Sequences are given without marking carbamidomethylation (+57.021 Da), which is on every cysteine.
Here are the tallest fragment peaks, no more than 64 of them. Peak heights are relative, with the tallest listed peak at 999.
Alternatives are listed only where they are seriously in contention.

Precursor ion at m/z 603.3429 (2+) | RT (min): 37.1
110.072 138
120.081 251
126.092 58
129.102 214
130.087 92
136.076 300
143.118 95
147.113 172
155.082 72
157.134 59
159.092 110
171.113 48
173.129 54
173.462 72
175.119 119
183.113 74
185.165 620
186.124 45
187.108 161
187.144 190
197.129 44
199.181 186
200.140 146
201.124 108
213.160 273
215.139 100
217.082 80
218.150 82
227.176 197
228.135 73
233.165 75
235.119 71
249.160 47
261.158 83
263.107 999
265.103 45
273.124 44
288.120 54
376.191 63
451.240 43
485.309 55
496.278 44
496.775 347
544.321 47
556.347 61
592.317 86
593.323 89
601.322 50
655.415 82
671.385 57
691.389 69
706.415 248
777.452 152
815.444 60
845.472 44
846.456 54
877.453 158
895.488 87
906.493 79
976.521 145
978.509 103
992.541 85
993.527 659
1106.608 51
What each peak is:
ion	m/z
y1	147.113
y4	496.278
y6	706.415
y7	777.452
y8	906.493
y9	993.527
y10	1106.608
b2	213.160
y1-H2O	129.102
y1-NH3	130.087
a2	185.165
int. SEA	288.120
imm(Y)	136.076
Putative peptide: VLSEAPISYVK, almost certain
PTMs: none
Molecular formula: C56H92N12O17
Share of listed intensity explained: 34%
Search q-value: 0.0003
Measured neutral mass: 1204.671 Da
Residues whose order the peaks leave open: P6-I7, S8-V10
Likely interfering peptide: QVVGEFAANIR, charge 2, m/z 602.33; its peaks: y1 175.119, b2 228.135, y5 544.321, y6 691.389, y8 877.453, y9 976.521

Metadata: The digest was prepared with trypsin. Acquisition: HCD on Orbitrap Fusion.